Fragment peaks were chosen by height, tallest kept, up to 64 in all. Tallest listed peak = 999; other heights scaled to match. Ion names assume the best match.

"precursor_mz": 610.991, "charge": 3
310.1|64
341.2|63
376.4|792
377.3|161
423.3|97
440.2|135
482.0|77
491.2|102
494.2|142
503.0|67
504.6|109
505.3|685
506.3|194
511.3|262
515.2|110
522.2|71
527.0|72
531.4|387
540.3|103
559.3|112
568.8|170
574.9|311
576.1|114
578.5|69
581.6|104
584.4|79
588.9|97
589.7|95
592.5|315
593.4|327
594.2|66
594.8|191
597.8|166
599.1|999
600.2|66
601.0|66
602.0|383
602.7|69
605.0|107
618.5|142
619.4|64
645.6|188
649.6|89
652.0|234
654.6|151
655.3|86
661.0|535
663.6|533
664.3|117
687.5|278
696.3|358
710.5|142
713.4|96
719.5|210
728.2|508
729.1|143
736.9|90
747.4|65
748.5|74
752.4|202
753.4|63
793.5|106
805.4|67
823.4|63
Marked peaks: {"376.4": "y1 +K(tmt)", "505.3": "y2 +E", "592.5": "y3 +S", "752.4": "y4 +C(cam)", "823.4": "y5 +A", "527.0": "y8(2+) +AGT", "661.0": "y11(2+) +PGN", "696.3": "y12(2+) +A", "341.2": "b3 +QVL", "440.2": "b4 +V", "511.3": "b5 +A", "540.3": "b12(2+)", "728.2": "b15(2+) +C(cam)SE", "805.4": "y5-H2O", "423.3": "b4-NH3", "531.4": "b12-H2O(2+)", "377.3": "y1 M+1", "506.3": "y2 M+1", "753.4": "y4 M+1"}
ID: QVLVAPGNAGTAC(cam)SEK(tmt)
Reliability: 0.99
Monoisotopic mass: 1829.9508 Da
Matched intensity: 41%
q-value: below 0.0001
Taxon: Homo sapiens
Stretches of unproven order: Q1-L3, P6-N8, A9-T11

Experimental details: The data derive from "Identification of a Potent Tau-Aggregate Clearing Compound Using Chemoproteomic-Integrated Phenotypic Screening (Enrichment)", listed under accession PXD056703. Sample source (organism): Homo sapiens. The proteins were cleaved with trypsin. These are CID spectra acquired on Orbitrap Fusion Lumos. The fragment scans are low resolution (about ±0.5 m/z).